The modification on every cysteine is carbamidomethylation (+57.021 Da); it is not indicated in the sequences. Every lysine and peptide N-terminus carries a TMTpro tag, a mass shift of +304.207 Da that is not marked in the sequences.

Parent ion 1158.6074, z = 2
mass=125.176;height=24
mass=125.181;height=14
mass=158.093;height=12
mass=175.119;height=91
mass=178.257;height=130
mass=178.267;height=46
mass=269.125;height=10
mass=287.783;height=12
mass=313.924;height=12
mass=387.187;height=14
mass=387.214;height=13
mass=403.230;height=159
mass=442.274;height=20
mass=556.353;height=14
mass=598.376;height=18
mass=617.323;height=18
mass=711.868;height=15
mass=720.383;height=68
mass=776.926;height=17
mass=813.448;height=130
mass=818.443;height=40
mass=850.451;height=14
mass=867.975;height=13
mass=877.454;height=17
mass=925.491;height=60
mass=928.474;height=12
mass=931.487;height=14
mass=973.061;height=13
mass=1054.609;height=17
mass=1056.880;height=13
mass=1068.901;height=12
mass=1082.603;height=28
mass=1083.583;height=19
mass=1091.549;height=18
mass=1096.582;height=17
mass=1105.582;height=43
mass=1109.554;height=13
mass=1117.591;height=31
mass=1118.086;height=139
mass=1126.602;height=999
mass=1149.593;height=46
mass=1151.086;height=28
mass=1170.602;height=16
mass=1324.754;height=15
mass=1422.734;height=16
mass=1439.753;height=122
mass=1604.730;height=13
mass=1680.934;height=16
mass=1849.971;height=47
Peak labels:
y1-NH3: 158.093
y1: 175.119
y3: 403.230
b1: 442.274
b2: 598.376
y5: 617.323
b9-NH3++: 711.868
b9++: 720.383
b10++: 776.926
y7-CH4SO: 813.448
b11++: 850.451
y7: 877.454
y8-CH4SO: 928.474
a6: 1054.609
b6: 1082.603
precursor-CH4SO++: 1126.602
precursor-H2O++: 1149.593
y10-CH4SO: 1170.602
b9-NH3: 1422.734
b9: 1439.753
b13-CH4SO: 1849.971
Match: HRLQNEIEDLM(ox)VDVER
Confidence in the match: high, 99%
Elemental formula: C91[13C]7H163N27[15N]2O33S | Calculated monoisotopic mass: 2315.1864 Da | Mass error: +6.0 ppm | Bonds covered: 8 of 15 | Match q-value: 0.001 | Observed mass: 2315.200 Da | Residues the ladder does not order: L3-E6, I7-D9, V12-D13, V14-E15

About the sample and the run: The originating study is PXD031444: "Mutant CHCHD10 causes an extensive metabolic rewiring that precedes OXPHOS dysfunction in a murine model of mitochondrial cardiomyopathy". This one is from Mus musculus. Conditions of this sample: material: heart. Digestion protease: trypsin. The spectra come from Orbitrap Fusion Lumos, and fragmentation was by HCD.